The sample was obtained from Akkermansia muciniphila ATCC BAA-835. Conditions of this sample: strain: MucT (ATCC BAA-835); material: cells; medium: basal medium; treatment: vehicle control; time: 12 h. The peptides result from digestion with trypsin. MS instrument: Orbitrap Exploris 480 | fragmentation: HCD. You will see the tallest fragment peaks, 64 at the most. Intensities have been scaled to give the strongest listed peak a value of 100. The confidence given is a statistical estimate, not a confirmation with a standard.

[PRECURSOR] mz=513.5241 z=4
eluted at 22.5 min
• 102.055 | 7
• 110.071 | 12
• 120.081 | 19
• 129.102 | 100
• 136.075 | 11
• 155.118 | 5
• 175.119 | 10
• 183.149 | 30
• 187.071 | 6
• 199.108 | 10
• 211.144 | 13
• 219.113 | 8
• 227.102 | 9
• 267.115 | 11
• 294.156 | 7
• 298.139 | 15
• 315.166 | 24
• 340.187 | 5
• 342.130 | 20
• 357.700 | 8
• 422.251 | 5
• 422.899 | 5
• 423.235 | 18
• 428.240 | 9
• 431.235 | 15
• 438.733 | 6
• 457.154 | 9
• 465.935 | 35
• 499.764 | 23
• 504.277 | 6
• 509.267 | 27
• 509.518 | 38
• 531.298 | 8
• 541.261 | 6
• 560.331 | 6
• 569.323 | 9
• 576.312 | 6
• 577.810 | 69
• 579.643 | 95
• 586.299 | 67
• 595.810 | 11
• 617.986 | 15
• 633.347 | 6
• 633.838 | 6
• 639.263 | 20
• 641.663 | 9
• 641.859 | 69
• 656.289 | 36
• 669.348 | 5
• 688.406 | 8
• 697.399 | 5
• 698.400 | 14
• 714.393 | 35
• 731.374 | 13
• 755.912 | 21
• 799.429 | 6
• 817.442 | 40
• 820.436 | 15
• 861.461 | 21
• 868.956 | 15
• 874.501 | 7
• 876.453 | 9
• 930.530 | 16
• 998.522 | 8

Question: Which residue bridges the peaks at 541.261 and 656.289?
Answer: Here the gap is 115.028, a match for aspartate (D) with its residue mass of 115.027.

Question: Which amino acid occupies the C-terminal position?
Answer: Residue: arginine (R).

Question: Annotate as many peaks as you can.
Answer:
ion	m/z
y1	175.119
y3	423.235
y4	586.299
y5	714.393
y5 2+	357.700
y6	861.461
y6 2+	431.235
y7	998.522
y7 2+	499.764
y9 2+	577.810
y10 2+	641.859
y10 3+	428.240
y11 2+	698.400
y11 3+	465.935
y12 2+	755.912
y12 3+	504.277
y13 2+	820.436
y14 2+	868.956
y14 3+	579.643
y15 3+	617.986
y16 3+	641.663
b3	315.166
b5	541.261
b6	656.289
b11 2+	595.810
b12 2+	669.348
y10-NH3 2+	633.347
b3-NH3	298.139
b6-NH3	639.263
precursor-NH3 4+	509.267
int(AD)	187.071
int(PE-CO)	199.108
int(PE)	227.102
int(GVH)	294.156
int(DPE)	342.130
int(KGVH)	422.251
int(DPED)	457.154
Imm-E	102.055
Imm-H	110.071
Imm-F	120.081
Imm-Y	136.075
precursor-NH3 4+ iso1	509.518

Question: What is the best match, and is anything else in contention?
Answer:
1. KADPEDIKGVHFKYTFR	very strong

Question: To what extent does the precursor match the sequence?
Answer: The expected m/z is 513.5232, making the error +1.8 ppm.

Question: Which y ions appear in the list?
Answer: y1, y3, y4, y5, y6, y7, y9, y10, y11, y12, y13, y14, y15 and y16.

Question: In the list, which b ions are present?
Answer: b3, b5, b6, b11 and b12.

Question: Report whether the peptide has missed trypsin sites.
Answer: 3: after K1, K8 and K13.